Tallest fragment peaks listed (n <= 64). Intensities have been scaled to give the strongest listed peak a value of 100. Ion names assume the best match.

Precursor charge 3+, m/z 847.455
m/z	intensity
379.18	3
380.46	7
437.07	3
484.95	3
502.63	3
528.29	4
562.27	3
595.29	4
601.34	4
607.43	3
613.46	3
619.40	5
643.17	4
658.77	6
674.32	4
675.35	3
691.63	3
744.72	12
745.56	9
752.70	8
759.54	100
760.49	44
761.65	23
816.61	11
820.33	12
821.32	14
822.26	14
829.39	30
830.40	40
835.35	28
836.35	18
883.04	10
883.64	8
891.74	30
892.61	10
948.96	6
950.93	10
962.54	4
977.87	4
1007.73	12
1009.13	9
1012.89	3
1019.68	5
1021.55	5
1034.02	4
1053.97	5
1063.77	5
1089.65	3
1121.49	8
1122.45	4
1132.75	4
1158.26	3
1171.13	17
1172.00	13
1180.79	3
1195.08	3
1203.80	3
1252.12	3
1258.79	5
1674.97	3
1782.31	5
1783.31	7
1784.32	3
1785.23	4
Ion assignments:
* 759.54 = y7
* 380.46 = y7^2+
* 1019.68 = y9 +FI
* 950.93 = y17^2+
* 1063.77 = y19^2+ +II
* 1121.49 = y20^2+ +D
* 528.29 = b5
* 962.54 = b9
* 1132.75 = b11 +LG
* 835.35 = b15^2+
* 891.74 = b16^2+ +I
* 821.32 = a8
* 760.49 = y7 iso1
Candidate peptides:
  TVVDIIGELLGFNQFIPPFATAR with a sodium ion in place of a proton (+21.982 Da); the site is not settled 40%
  anything else 60%

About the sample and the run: Origin (species): Populus tremula x Populus alba. Sample details: strain: INRA 717-1B4; material: leaf; extract: chitin bead affinity pull-down, SDS-PAGE gel slice in-gel tryptic digest. Protease: trypsin. The instrument was LTQ Orbitrap Velos. Fragment m/z values are accurate only to about 0.5.